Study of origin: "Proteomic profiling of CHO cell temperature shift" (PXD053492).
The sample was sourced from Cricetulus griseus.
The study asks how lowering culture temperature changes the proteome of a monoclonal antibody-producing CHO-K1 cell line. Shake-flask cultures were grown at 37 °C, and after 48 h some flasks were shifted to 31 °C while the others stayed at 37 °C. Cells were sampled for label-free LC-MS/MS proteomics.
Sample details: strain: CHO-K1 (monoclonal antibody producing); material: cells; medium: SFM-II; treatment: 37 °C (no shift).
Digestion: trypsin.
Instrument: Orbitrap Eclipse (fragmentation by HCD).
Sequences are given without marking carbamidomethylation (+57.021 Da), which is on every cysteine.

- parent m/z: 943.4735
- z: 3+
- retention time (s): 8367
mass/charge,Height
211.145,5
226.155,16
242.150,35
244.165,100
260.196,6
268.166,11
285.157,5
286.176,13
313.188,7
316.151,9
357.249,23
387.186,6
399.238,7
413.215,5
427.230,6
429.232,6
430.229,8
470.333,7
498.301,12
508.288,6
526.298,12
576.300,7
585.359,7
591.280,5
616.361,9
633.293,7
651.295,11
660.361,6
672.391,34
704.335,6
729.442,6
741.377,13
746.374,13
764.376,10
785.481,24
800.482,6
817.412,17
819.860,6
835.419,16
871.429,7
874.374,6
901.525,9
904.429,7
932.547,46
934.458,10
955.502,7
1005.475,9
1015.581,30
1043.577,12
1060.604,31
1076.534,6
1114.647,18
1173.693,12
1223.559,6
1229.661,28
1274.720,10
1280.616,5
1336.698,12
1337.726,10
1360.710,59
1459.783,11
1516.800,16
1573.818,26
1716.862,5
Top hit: ALTYSDLASTAEDSETLQFLSDILPK
Estimated confidence: 99%
PTMs: none; Calculated mass: 2827.4015 Da; Share of listed intensity explained: 57%; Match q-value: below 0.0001; Taxon: Cricetulus griseus; Residues the ladder does not order: A1-T3, Y4-D6, S9-E12, D13-E15, P25-K26
Peak assignments: y2 at 244.165, y3 at 357.249, y4 at 470.333, y5 at 585.359, y6 at 672.391, y7 at 785.481, y8 at 932.547, y9 at 1060.604, y10 at 1173.693, y11 at 1274.720, b3 at 286.176, b6 at 651.295, b7 at 764.376, b8 at 835.419, b12 at 1223.559, y2-18 at 226.155, y9-17 at 1043.577, y15-18 at 1716.862, b3-18 at 268.166, b6-18 at 633.293, b7-18 at 746.374, b8-18 at 817.412, b9-18 at 904.429, b10-18 at 1005.475, b11-18 at 1076.534, LP internal at 211.145, LQ internal at 242.150, SDL internal at 316.151, SDLA internal at 387.186, LSDI internal at 429.232